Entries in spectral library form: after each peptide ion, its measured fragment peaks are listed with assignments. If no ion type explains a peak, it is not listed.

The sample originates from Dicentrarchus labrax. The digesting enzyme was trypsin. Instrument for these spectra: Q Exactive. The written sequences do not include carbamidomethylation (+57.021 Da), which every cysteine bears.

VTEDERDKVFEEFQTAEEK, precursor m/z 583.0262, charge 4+
173.128|52% "a2"; 183.113|14% "b2-H2O"
201.123|34% "b2"; 203.102|20% "y3++"
258.144|57% "y2-H2O"; 276.155|35% "y2"
387.186|31% "y3-H2O"; 405.197|18% "y3"
431.178|12% "internal TAEE"; 476.235|46% "y4"
577.282|100% "y5"; 687.328|20% "y6-H2O"
688.313|34% "y6-NH3"; 705.340|21% "y6"
852.413|20% "y7"; 973.456|22% "b8"
981.455|11% "y8"
Probability correct: 0.99

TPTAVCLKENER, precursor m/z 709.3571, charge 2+
175.119|30% "y1"; 199.108|32% "b2"
371.193|50% "b4"; 418.205|28% "y3"
788.427|29% "y6"; 948.454|100% "y7"
1118.561|43% "y9"
Probability correct: 0.99

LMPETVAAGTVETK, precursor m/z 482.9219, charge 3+
104.053|22% "imm(M)"; 129.102|53% "y1-H2O"
130.086|22% "y1-NH3"; 147.113|45% "y1"
217.137|100% "a2"; 240.134|21% "internal GTV-H2O"
245.132|22% "b2"; 248.160|54% "y2"
258.144|14% "internal GTV"; 308.669|13% "y6-H2O++"
310.139|69% "internal PET-H2O"; 328.150|70% "internal PET"
359.192|38% "y3-H2O"; 377.203|27% "y3"
427.219|16% "internal PETV"; 476.270|24% "y4"
554.263|11% "b5-H2O"; 572.275|11% "b5"
577.318|19% "y5"; 616.327|17% "y6-H2O"
634.340|73% "y6"; 687.365|13% "y7-H2O"
705.378|61% "y7"; 758.402|20% "y8-H2O"
776.411|50% "y8"; 976.530|14% "y10"
Probability correct: 0.99